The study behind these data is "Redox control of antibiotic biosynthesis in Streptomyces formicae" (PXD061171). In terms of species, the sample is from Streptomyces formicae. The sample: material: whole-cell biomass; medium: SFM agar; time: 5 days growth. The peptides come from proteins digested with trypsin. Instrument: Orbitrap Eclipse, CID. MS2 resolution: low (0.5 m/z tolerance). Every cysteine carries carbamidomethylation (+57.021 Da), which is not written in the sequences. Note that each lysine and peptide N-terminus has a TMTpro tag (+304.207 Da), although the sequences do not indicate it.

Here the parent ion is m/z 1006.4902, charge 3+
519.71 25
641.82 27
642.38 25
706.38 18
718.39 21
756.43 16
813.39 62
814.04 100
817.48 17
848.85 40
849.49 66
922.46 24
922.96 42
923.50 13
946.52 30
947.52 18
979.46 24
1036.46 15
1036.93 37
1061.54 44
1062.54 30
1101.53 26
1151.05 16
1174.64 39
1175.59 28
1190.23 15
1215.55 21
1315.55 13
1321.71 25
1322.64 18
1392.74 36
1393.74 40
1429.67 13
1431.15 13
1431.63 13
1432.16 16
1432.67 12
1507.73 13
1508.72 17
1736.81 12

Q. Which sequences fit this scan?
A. LREGYDEDEVDAFLDEVEAELTR
Confidence: secure

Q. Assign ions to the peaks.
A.
813.39  b11++
1061.54  y9
1393.74  b9-H2O
848.85  b12++
1174.64  y10
1036.93  b15++
1392.74  y12
1062.54  y9 iso1
946.52  y8
1175.59  y10 iso1
641.82  b8++
519.71  b6++
1321.71  y11
979.46  b14++
922.46  b13++
1215.55  b18++
718.39  y6
706.38  b9++
947.52  y8 iso1
1322.64  y11 iso1
817.48  y7
1315.55  b20++
1507.73  y13

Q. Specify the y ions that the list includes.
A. y6, y7, y8, y9, y10, y11, y12 and y13.

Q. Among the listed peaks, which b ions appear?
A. b6, b8, b9, b11, b12, b13, b14, b15, b18 and b20.

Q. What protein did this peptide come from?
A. Cell wall synthesis protein Wag31 (KY5_2057c, A0A291Q6F7), residues 18 to 40.